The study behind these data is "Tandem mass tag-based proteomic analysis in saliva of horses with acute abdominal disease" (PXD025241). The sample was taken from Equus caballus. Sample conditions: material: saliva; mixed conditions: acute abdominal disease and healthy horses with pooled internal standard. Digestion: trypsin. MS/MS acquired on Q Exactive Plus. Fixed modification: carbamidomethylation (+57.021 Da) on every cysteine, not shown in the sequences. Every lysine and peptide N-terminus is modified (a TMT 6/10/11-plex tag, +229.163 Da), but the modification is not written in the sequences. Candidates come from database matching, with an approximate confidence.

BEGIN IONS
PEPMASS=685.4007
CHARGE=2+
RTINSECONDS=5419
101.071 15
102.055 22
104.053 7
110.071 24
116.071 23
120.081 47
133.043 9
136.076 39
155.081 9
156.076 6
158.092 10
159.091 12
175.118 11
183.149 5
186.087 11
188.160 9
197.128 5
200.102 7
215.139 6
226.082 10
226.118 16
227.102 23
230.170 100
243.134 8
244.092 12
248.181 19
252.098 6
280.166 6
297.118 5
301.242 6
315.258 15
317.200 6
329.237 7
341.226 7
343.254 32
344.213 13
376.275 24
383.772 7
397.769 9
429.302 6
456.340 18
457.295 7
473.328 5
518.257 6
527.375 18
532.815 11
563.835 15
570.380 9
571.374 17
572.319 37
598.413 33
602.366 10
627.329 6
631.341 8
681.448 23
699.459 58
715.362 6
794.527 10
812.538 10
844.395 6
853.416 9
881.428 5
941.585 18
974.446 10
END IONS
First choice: IIAATIENAQP (confidence 99%)
Modifications: only the fixed ones | Molecular formula: C58[13C]4H105N14[15N]O19 | Monoisotopic mass: 1368.7816 Da | Matched intensity: 45% | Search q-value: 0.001 | Specificity: one end was not made by the enzyme | Order not shown by the fragments: N8-Q10
Marked peaks: {"101.07": "imm Q", "102.06": "imm E", "116.07": "y1", "226.12": "y2-H2O", "227.10": "y2-NH3", "230.17": "cleaved tag", "315.26": "a1", "343.25": "b1", "456.34": "b2", "527.38": "b3", "598.41": "b4", "681.45": "b5-H2O", "699.46": "b5", "794.53": "b6-H2O", "812.54": "b6", "941.59": "b7"}